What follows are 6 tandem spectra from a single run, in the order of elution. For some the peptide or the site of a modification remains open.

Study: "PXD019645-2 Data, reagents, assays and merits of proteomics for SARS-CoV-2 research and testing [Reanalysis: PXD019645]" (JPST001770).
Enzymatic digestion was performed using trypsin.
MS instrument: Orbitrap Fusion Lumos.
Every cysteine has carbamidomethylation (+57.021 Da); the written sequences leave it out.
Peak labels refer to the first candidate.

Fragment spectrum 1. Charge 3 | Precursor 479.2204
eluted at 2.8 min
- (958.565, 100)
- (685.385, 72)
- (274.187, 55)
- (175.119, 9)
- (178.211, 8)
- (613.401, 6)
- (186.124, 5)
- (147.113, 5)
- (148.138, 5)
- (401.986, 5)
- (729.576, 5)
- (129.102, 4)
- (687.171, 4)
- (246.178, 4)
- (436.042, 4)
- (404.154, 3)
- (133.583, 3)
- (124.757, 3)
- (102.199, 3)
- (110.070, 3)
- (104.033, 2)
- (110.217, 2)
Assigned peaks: none
Rank 1: no confident match

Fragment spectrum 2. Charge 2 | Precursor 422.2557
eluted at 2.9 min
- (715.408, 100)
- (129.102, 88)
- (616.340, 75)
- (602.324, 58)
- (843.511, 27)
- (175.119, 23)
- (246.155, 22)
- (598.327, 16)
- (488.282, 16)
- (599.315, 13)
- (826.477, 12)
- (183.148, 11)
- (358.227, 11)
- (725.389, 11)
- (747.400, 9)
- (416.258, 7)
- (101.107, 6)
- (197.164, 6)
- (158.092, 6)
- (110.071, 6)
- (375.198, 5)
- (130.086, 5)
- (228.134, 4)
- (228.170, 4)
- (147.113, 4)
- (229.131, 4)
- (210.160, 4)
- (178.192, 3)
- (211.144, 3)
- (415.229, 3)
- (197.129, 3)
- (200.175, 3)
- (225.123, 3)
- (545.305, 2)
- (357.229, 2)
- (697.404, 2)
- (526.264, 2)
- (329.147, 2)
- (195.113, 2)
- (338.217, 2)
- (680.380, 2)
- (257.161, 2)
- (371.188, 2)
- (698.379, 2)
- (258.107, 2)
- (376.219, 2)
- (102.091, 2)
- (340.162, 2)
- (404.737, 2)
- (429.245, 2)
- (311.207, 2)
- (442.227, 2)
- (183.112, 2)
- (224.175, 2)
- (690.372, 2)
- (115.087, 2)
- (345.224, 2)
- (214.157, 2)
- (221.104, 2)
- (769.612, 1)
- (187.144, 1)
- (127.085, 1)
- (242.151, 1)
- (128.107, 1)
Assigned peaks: 175.119 y1 | 246.155 y2 | 375.198 y3 | 488.282 y4 | 616.340 y5 | 715.408 y6 | 228.170 b2 | 158.092 y1-NH3 | 229.131 y2-NH3 | 598.327 y5-H2O | 599.315 y5-NH3 | 697.404 y6-H2O | 698.379 y6-NH3 | 210.160 b2-H2O | 211.144 b2-NH3 | 338.217 b3-H2O | 101.107 a1 | 200.175 a2 | 214.157 internal QL-CO | 228.134 internal VQ | 242.151 internal QL | 442.227 internal QLEA
Rank 1: KVQLEAR - 0.98

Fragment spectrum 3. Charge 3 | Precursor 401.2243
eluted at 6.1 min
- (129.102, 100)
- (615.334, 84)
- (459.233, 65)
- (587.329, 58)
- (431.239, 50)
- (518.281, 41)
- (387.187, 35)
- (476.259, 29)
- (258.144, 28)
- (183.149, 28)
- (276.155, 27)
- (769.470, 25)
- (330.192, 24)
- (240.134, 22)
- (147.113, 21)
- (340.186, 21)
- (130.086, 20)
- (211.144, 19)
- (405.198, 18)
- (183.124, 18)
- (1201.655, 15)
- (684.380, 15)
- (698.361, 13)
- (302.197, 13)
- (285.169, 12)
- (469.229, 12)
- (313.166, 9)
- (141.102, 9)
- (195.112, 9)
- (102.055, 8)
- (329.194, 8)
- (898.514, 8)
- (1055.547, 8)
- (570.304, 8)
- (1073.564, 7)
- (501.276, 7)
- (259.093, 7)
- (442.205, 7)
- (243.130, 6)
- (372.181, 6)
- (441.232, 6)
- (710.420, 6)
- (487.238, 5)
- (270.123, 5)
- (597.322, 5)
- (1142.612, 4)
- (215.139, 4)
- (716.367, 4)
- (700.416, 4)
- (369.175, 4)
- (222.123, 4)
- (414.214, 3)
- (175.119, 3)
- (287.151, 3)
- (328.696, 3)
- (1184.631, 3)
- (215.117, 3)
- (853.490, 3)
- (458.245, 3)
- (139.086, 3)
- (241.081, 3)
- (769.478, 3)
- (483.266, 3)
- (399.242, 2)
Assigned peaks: none
Rank 1: no reliable match

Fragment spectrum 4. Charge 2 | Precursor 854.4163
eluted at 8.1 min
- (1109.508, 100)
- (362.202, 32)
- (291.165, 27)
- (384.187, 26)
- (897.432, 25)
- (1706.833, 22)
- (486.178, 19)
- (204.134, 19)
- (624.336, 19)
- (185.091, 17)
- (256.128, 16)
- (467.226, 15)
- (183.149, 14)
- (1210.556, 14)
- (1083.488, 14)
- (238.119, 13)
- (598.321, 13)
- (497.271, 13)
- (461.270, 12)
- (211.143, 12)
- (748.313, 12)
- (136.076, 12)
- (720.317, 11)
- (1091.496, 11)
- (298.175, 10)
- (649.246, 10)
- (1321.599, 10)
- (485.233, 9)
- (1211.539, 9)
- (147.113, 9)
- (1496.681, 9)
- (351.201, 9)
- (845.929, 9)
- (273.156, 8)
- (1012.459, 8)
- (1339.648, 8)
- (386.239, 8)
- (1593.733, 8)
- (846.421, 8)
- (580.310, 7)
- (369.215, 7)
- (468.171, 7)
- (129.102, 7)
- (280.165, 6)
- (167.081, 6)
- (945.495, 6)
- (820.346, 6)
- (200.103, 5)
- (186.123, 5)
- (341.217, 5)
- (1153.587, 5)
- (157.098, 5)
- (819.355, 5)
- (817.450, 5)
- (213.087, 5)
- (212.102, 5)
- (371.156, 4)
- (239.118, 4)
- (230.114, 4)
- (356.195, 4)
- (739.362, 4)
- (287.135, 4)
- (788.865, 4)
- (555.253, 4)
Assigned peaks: none
Rank 1: unknown

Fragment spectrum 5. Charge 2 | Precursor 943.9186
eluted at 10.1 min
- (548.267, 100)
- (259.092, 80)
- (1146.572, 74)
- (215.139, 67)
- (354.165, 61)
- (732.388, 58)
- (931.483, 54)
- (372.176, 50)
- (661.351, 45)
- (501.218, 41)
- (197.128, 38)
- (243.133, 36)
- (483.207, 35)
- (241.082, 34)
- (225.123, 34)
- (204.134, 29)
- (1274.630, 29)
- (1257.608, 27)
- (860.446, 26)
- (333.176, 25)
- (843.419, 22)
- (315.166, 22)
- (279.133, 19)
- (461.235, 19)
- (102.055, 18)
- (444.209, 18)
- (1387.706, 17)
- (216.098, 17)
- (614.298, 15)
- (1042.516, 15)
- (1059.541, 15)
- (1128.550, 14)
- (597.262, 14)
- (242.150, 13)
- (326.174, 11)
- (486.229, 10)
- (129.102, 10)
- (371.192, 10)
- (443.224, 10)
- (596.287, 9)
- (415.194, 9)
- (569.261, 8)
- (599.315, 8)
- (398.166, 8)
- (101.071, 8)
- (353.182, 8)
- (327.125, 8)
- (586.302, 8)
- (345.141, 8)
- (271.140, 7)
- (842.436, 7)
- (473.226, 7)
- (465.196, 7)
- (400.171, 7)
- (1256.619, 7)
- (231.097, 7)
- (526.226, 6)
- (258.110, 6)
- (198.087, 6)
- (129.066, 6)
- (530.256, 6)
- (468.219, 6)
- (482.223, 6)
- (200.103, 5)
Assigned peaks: none
Rank 1: no confident match

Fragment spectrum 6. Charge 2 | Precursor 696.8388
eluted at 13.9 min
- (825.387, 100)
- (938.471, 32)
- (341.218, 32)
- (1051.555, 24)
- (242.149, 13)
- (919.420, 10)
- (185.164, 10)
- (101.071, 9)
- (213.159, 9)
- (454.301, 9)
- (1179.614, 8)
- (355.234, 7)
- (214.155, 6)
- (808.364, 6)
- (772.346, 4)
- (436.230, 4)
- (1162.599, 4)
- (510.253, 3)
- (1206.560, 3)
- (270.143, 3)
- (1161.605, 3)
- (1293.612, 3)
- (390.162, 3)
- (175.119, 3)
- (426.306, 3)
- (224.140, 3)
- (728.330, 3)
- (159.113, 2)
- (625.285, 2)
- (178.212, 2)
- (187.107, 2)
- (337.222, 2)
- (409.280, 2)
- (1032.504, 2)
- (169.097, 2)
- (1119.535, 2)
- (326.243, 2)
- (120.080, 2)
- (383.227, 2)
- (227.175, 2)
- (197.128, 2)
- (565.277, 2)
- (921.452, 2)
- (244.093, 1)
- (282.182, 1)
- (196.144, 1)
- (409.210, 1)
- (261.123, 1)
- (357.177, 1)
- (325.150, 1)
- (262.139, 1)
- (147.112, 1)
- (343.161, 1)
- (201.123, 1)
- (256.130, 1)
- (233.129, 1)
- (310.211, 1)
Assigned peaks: none
Rank 1: unknown